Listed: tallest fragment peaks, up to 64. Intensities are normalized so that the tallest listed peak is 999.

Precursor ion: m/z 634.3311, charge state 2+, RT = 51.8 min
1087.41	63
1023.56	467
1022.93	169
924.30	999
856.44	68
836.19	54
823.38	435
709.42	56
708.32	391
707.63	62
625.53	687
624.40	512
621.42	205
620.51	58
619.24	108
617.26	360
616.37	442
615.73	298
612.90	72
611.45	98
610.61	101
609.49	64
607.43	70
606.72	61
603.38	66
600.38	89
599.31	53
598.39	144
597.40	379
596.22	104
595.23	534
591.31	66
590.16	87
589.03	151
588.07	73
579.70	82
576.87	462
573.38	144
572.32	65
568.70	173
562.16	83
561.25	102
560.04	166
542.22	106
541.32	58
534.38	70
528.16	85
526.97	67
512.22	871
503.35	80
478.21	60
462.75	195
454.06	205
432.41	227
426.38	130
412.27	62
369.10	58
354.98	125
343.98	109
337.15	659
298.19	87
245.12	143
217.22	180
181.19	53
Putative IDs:
1. MIVTDIYNHR[Label:13C(6)] - confident
Modifications: a heavy SILAC label on R10
Elemental formula: C49[13C]6H88N16O16S
Error: -0.8 ppm
Bonds covered: 8 of 9
From protein: Ubiquitin carboxyl-terminal hydrolase 15 (Usp15, Q8R5H1)
Protein positions: 520-529
Neutral mass: 1266.648 Da
Order not shown by the fragments: N8-H9
Annotated peaks: 924.30 [y7]; 512.22 [y8++]; 625.53 [parent-H2O++]; 595.23 [y4]; 1023.56 [y8]; 823.38 [y6]; 708.32 [y5]; 432.41 [y3]; 462.75 [y7++]; 217.22 [a2]; 568.70 [y9++]; 560.04 [b5 or y9-H2O++]; 245.12 [b2]; 354.98 [y5++]; 343.98 [b3]; 542.22 [b5-H2O]; 596.22 [y4 iso1]; 503.35 [y8-H2O++]; 1087.41 [b9]; 412.27 [y6++]; 709.42 [y5 iso1]; 836.19 [b7]; 181.19 [y1]

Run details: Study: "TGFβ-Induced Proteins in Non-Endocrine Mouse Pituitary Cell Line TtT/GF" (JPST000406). Organism: Mus musculus. Experimental condition: strain: TtT/GF; material: cultured cells; silac mix: vehicle (light) and TGFβ (heavy); fraction: fraction 15. The proteins had been digested by trypsin. MS instrument: LTQ Orbitrap. Fragment masses are of low resolution, good to about 0.5 m/z.